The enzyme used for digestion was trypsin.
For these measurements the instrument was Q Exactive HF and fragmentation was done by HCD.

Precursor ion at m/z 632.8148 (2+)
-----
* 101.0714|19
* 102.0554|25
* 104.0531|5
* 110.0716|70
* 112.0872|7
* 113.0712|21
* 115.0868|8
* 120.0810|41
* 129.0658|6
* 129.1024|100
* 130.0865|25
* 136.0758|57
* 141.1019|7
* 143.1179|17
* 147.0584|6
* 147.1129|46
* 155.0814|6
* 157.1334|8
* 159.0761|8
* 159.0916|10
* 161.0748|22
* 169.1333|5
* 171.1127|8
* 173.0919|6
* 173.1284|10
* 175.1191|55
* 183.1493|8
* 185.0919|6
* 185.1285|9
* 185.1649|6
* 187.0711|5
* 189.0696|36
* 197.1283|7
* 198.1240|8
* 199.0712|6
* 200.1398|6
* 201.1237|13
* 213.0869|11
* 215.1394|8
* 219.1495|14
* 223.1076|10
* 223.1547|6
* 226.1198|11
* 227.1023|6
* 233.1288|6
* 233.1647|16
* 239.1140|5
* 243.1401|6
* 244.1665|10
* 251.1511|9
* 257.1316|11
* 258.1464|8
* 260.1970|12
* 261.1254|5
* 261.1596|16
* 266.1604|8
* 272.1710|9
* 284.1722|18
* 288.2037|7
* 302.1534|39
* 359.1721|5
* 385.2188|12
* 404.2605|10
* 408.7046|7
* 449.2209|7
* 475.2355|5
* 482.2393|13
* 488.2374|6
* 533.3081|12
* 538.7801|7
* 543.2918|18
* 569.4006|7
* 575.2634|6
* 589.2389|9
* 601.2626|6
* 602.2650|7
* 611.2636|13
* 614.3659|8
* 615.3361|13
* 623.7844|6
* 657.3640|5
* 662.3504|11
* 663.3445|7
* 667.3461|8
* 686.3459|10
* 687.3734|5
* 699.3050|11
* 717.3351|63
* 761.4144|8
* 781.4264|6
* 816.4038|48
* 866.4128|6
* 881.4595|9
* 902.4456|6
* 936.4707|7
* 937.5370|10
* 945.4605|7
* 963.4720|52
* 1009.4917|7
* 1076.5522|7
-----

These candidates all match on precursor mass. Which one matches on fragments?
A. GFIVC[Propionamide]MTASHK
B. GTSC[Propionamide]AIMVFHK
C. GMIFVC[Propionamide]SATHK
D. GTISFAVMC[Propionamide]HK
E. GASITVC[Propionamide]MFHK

Candidate C: GMIFVC[Propionamide]SATHK. Counting the matched b and y ions gives 3 for A, 3 for B, 15 for C, 3 for D and 3 for E.

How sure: 0.90
Assigned peaks: [(129.1024, "y(1)-H2O"), (110.0716, "immonium H"), (717.3351, "y(6)"), (963.4720, "y(8)"), (816.4038, "y(7)"), (147.1129, "y(1)"), (120.0810, "immonium F"), (302.1534, "b(3)"), (189.0696, "b(2)"), (130.0865, "y(1)-NH3"), (161.0748, "a(2)"), (284.1722, "y(2)"), (543.2918, "y(5)"), (482.2393, "y(8)^2+"), (385.2188, "y(3)"), (266.1604, "y(2)-H2O"), (1076.5522, "y(9)"), (449.2209, "b(4)"), (408.7046, "y(7)^2+"), (538.7801, "y(9)^2+"), (945.4605, "y(8)-H2O"), (359.1721, "y(6)^2+"), (104.0531, "immonium M")]